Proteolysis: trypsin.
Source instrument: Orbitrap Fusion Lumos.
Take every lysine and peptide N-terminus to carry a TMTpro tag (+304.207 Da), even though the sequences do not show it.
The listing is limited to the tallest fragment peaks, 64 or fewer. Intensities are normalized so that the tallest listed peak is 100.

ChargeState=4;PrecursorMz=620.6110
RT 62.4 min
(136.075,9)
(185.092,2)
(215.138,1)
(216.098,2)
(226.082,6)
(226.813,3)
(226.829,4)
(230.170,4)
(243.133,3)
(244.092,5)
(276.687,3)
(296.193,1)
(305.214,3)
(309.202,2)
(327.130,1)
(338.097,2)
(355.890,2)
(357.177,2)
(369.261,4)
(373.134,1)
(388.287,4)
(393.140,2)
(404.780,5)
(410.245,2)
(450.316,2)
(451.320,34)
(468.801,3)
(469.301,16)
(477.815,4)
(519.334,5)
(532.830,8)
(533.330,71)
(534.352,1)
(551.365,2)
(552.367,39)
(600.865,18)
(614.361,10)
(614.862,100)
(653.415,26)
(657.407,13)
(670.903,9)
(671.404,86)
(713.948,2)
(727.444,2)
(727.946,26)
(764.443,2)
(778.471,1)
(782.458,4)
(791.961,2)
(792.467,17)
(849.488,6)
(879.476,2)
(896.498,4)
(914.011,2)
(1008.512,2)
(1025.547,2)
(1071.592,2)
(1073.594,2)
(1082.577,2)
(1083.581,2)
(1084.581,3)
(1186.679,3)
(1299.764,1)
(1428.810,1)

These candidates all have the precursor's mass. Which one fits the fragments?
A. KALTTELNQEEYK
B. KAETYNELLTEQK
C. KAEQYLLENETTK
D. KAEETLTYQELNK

C, peptide KAEQYLLENETTK. Matched fragment ions of the b and y series: 3 for A, 4 for B, 17 for C and 4 for D.

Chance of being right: 99%
Ions assigned: 136.075 immonium Y | 215.138 int. LE-CO | 216.098 int. EN-CO | 226.082 int. EN-H2O | 243.133 int. LE | 244.092 int. EN | 276.687 y2++ | 305.214 intact tag | 357.177 int. LEN | 369.261 b1++ | 373.134 int. ENE | 404.780 b2++ | 451.320 y1+ | 469.301 b3++ | 533.330 b4++ | 534.352 y2-H2O+ | 552.367 y2+ | 614.862 b5++ | 653.415 y3+ | 671.404 b6++ | 727.946 b7++ | 764.443 y4-H2O+ | 782.458 y4+ | 792.467 b8++ | 849.488 b9++ | 879.476 y5-NH3+ | 896.498 y5+ | 914.011 b10++ | 1008.512 y6-NH3+ | 1025.547 y6+